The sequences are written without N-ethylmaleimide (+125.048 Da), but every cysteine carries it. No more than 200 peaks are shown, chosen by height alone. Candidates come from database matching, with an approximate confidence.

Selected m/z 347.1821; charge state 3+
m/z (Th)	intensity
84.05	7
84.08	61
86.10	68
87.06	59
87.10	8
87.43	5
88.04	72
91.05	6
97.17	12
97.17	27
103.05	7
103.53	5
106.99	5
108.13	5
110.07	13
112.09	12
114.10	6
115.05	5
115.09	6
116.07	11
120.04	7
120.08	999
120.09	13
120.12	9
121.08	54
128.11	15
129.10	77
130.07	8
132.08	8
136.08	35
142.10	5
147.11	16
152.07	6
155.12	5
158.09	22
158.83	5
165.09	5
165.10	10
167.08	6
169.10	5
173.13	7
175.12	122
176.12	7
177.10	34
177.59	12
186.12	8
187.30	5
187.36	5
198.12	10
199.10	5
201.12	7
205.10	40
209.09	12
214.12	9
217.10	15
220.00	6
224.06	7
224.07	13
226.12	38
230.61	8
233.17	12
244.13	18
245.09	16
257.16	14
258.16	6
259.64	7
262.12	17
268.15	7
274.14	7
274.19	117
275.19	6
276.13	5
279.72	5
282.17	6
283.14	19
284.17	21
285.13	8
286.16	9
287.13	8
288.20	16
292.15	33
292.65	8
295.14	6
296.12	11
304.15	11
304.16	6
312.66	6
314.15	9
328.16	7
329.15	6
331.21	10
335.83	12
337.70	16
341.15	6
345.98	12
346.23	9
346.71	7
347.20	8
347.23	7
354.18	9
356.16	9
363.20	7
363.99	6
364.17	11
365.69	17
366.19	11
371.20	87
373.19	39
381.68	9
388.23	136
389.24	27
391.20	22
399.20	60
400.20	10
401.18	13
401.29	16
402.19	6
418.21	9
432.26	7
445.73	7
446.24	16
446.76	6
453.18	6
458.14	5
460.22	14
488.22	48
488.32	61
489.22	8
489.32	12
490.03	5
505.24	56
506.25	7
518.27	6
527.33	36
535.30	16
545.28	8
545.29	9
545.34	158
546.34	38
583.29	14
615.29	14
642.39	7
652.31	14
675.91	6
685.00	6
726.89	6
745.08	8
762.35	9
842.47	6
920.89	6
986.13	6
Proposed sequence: DKFNFNVR
Posterior probability: 99%
Mods: none
Theoretical neutral mass: 1038.5247 Da
Intensity explained: 57%
Bonds covered: 6 of 7
Measured neutral mass: 1038.524 Da
Peak annotations: 175.12 y1, 274.19 y2, 388.23 y3, 535.30 y4, 268.15 y4^2+, 244.13 b2, 391.20 b3, 505.24 b4, 652.31 b5, 158.09 y1-17, 257.16 y2-17, 371.20 y3-17, 518.27 y4-17, 259.64 y4-17^2+, 226.12 b2-18, 373.19 b3-18, 488.22 b4-17, 88.04 a1, 363.20 a3, 186.12 int(NV-28), 214.12 int(NV), 262.12 int(FN), 84.08 Imm-K-17, 87.06 Imm-N, 112.09 Imm-R-17, 120.08 Imm-F, 121.08 Imm-F isotope, 176.12 y1 isotope, 275.19 y2 isotope, 389.24 y3 isotope, 489.22 b4-17 isotope, 506.25 b4 isotope

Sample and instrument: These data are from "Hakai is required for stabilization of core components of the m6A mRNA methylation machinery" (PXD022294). Taxonomy: Drosophila melanogaster. The sample: strain: S2R+; material: cells; genotype: control knockdown (lacZ dsRNA). Protein digestion was performed with trypsin. Instrument: Q Exactive Plus; fragmentation: HCD.